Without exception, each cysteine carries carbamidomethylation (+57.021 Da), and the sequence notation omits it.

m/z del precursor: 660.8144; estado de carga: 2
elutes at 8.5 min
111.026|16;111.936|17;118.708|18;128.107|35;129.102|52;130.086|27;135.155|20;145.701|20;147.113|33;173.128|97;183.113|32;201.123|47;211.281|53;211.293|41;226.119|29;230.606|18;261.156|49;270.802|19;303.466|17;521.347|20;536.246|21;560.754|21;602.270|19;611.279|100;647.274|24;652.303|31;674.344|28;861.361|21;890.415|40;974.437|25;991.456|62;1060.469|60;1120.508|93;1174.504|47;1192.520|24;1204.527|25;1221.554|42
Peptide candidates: {"VTETSRPCENK": "very high, 99%"}
Modifications: only the fixed ones
Matched intensity: 71%
Bond coverage: 7 of 10
Neutral mass: 1319.614 Da
Order taken from the database: S5-R6, P7-E9
Interpreted peaks: {"147.113": "y1", "261.156": "y2", "647.274": "y5", "890.415": "y7", "991.456": "y8", "1120.508": "y9", "560.754": "y9^2", "1221.554": "y10", "611.279": "y10^2", "201.123": "b2", "674.344": "b6", "1060.469": "b9", "1174.504": "b10", "129.102": "y1-18", "130.086": "y1-17", "974.437": "y8-17", "1204.527": "y10-17", "602.270": "y10-18^2", "183.113": "b2-18", "173.128": "a2", "652.303": "p-17^2"}

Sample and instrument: Species sampled: Actinia fragacea. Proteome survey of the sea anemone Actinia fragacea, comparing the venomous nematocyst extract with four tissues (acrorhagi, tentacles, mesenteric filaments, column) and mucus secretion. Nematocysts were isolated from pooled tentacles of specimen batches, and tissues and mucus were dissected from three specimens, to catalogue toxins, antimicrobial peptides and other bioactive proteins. Sample conditions: material: nematocysts; extract: SDT buffer protein extract, trypsin digest. Enzymatic digestion was performed using trypsin. The experiment used Q Exactive HF as its mass spectrometer.